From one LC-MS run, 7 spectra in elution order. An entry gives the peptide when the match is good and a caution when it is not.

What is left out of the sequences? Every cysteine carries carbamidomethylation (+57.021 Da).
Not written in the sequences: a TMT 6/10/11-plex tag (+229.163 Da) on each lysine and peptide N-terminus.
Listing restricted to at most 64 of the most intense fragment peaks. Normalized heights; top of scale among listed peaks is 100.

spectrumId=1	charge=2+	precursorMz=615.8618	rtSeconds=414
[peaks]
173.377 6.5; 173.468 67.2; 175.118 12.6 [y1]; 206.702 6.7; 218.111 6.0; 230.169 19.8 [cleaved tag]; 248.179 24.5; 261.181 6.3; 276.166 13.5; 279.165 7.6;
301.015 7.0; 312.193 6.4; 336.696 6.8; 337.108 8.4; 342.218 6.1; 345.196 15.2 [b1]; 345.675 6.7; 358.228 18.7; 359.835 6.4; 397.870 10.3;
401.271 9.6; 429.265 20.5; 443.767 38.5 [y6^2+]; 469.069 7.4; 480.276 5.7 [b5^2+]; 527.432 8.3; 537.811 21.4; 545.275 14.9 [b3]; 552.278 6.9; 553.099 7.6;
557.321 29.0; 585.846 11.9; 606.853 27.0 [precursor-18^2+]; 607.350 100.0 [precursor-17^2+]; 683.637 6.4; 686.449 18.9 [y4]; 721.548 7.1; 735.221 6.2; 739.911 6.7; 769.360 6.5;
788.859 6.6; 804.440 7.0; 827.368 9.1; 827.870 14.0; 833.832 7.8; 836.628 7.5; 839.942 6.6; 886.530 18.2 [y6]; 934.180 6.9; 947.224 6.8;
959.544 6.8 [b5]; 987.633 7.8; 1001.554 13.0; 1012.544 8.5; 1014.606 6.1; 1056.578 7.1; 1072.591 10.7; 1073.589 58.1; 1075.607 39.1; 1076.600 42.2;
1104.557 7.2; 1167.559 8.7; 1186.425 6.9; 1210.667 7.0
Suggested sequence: DAEGKPR
P(correct): 0.70
Could also be: another sequence or form, 0.30
Neutral mass: 1229.709 Da

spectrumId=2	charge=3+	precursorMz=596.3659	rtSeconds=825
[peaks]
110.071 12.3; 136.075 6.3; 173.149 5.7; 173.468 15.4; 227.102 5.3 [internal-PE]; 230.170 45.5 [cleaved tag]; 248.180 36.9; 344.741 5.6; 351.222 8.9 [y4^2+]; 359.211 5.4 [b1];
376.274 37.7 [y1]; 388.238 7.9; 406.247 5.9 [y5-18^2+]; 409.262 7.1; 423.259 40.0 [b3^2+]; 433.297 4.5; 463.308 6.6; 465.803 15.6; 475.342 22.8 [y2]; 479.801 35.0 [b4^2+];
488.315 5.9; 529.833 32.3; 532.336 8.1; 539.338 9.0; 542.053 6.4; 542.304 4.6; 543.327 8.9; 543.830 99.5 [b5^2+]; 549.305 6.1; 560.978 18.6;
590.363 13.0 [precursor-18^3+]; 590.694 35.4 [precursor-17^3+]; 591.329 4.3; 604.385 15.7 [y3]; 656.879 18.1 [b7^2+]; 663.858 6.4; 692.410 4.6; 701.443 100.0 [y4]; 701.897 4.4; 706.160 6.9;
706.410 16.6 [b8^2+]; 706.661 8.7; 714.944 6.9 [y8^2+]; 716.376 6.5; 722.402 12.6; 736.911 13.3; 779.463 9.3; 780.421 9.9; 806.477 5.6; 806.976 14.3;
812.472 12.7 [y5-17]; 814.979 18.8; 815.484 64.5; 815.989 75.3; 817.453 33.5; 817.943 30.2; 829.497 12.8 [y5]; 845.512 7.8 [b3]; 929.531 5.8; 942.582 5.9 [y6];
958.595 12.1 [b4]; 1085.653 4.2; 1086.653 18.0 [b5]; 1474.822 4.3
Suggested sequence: EKEIQPEVK
P(correct): 0.99
Mods: only the fixed ones; Chemical formula: C72[13C]12H142N15[15N]3O23; Calculated monoisotopic mass: 1786.0809 Da; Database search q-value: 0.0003; Protein match: ABC1 atypical kinase-like domain-containing protein (CTHT_0067700, G0SGV4); Location: 341-349; Neutral mass: 1786.076 Da

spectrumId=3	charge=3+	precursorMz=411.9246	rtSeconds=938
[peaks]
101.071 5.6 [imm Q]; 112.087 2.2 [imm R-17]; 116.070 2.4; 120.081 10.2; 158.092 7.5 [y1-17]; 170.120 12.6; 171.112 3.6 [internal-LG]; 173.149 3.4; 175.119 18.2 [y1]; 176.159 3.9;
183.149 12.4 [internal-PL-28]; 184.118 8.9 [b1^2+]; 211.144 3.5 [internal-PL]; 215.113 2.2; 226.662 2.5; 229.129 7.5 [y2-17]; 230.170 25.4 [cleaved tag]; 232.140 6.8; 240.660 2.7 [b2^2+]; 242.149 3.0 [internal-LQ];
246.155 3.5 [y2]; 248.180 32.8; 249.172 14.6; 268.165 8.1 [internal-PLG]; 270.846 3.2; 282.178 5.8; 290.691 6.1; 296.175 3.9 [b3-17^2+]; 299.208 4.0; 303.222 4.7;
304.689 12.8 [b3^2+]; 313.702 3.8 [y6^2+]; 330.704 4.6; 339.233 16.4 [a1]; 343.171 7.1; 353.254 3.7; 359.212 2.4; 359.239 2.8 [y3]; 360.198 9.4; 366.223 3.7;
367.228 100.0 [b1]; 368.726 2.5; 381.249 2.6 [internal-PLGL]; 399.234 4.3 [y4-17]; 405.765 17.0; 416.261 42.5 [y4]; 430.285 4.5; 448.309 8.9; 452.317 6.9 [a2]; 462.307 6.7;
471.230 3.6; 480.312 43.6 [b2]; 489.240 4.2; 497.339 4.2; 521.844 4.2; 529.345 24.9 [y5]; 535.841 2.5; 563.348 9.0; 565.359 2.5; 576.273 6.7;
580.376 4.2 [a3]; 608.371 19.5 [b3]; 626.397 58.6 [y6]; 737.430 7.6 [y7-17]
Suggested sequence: HLQPLGLAR
P(correct): 0.99
Mods: only the fixed ones; Chemical formula: C53[13C]4H97N16[15N]O13; Calculated monoisotopic mass: 1232.7556 Da; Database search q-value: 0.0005; Protein match: Putative very-long-chain protein (CTHT_0040520, G0SA02); Location: 764-772; Neutral mass: 1232.752 Da

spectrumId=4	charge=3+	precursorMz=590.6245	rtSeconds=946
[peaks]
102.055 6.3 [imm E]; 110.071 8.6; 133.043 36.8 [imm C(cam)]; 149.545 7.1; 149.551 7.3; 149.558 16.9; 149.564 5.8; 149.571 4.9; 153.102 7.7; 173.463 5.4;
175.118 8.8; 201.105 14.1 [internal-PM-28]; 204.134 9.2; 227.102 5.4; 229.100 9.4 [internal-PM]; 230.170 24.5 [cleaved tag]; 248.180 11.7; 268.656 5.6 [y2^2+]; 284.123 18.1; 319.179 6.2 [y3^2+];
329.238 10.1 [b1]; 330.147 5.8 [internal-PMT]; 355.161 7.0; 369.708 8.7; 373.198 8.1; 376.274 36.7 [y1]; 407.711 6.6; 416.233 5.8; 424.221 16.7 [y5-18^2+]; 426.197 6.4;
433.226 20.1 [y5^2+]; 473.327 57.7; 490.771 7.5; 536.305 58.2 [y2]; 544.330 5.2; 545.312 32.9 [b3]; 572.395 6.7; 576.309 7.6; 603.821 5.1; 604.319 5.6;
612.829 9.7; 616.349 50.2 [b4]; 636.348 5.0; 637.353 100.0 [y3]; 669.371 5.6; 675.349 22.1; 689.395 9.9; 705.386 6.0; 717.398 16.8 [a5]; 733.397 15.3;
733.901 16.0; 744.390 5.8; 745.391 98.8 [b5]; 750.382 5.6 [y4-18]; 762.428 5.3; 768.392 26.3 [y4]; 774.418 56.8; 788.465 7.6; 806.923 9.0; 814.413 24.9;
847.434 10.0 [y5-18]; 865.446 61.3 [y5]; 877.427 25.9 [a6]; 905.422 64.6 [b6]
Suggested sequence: VSEAECPMTCK
P(correct): 0.99
Mods: only the fixed ones; Chemical formula: C67[13C]8H126N16[15N]2O24S3; Calculated monoisotopic mass: 1768.8564 Da; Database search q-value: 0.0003; Protein match: WSC domain-containing protein (CTHT_0040230, G0S8T1); Location: 200-210; Neutral mass: 1768.852 Da

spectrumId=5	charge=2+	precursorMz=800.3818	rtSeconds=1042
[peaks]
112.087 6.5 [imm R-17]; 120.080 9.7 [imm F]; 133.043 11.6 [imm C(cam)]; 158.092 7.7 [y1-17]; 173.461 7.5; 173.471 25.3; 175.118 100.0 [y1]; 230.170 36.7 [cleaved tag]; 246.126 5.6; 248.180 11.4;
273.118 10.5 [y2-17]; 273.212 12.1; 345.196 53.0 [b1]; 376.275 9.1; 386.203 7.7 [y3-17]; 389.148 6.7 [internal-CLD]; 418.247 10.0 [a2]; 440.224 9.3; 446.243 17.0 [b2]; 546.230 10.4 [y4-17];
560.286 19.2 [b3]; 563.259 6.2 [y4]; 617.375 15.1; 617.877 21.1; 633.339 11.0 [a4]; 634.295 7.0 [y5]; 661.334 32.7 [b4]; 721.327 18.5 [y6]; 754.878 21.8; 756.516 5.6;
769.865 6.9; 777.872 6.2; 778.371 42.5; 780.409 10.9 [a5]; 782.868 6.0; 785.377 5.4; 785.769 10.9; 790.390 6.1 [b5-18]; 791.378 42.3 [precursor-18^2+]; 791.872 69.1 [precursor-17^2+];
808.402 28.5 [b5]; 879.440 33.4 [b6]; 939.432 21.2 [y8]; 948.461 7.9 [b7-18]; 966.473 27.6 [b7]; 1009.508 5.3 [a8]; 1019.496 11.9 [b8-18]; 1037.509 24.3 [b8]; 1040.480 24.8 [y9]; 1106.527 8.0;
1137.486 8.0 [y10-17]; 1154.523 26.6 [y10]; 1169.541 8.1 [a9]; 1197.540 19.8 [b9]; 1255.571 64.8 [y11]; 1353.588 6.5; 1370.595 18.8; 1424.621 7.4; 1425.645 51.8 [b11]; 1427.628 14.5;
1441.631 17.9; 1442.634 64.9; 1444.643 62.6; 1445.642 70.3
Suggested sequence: DTNTFASACLDR
P(correct): 0.99
Mods: only the fixed ones; Chemical formula: C63[13C]4H107N18[15N]O24S; Calculated monoisotopic mass: 1598.7562 Da; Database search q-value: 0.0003; Protein match: Coatomer subunit beta' (CTHT_0037490, G0S7Y9); Location: 152-163; Neutral mass: 1598.749 Da

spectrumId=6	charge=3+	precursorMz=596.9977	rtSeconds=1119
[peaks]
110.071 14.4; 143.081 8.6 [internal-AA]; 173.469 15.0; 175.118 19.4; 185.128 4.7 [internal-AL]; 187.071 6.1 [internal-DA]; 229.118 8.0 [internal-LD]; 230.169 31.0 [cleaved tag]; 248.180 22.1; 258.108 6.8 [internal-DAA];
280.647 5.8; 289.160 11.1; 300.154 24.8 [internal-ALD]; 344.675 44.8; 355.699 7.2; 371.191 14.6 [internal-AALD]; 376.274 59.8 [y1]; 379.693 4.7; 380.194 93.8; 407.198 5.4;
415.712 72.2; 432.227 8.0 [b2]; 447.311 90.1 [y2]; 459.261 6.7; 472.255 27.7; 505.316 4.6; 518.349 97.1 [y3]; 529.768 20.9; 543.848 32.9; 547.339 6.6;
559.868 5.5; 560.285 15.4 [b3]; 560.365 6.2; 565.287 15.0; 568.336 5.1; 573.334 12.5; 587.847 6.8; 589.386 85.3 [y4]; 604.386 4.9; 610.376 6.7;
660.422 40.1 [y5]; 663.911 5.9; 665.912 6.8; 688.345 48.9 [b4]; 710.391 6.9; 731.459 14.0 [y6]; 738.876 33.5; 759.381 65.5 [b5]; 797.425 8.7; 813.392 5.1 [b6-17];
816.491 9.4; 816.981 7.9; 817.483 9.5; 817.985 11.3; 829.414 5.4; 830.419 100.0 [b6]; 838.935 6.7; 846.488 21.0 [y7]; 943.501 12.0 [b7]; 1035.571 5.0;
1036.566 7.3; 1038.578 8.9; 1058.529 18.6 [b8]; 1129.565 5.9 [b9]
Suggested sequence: SDQQAALDAAAAAK
P(correct): 0.99
Mods: only the fixed ones; Chemical formula: C70[13C]8H131N19[15N]2O26; Calculated monoisotopic mass: 1787.9783 Da; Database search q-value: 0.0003; Protein match: Triacylglycerol lipase-like protein (CTHT_0046750, G0S9Q7); Location: 2-15; Neutral mass: 1787.971 Da

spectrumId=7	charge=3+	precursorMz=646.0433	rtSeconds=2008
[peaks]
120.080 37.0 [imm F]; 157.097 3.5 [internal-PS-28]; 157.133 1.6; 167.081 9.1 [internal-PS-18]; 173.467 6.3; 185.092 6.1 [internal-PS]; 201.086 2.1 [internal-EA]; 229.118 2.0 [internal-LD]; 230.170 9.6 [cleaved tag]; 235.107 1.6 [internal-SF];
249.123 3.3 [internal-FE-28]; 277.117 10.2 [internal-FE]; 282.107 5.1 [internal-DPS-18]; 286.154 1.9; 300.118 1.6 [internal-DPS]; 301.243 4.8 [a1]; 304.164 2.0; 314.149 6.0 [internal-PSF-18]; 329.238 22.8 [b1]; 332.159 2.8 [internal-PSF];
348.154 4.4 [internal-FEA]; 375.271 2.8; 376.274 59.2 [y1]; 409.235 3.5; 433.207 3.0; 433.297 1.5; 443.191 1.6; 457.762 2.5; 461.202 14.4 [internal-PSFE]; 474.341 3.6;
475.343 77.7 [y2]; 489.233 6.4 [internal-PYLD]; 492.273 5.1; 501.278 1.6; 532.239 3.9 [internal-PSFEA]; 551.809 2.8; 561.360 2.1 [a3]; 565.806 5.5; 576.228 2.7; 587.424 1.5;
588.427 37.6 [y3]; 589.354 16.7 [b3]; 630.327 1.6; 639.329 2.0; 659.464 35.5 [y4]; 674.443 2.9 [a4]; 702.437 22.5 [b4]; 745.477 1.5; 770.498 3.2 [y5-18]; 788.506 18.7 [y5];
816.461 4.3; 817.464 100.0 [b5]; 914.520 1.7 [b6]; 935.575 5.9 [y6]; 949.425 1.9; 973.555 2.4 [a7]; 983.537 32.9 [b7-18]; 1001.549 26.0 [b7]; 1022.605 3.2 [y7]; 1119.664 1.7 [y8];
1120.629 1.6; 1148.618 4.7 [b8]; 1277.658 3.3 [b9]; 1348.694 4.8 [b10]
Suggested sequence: VPYLDPSFEALVK
P(correct): 0.99
Mods: only the fixed ones; Chemical formula: C87[13C]8H148N16[15N]2O24; Calculated monoisotopic mass: 1935.1123 Da; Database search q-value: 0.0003; Protein match: BAR domain-containing protein (CTHT_0069000, G0SH76); Location: 196-208; Neutral mass: 1935.108 Da

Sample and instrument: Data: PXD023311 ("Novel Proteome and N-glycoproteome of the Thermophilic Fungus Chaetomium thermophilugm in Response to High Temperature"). Sample source (organism): Thermochaetoides thermophila. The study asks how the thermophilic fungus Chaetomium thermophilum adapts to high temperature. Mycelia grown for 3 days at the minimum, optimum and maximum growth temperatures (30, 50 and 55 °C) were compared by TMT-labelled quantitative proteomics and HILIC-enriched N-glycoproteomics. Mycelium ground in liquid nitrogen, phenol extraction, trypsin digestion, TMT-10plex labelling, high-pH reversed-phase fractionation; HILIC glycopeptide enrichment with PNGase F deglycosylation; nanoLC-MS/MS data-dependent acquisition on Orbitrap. Sample conditions: strain: CGMCC 3.17990; material: mycelium; medium: CCM medium; time: 3 days growth; temperature: 30, 50 and 55 °C mixed in one TMT set; fraction: 11. The proteins underwent trypsin digestion. Mass spectrometer Q Exactive Plus, fragmentation HCD.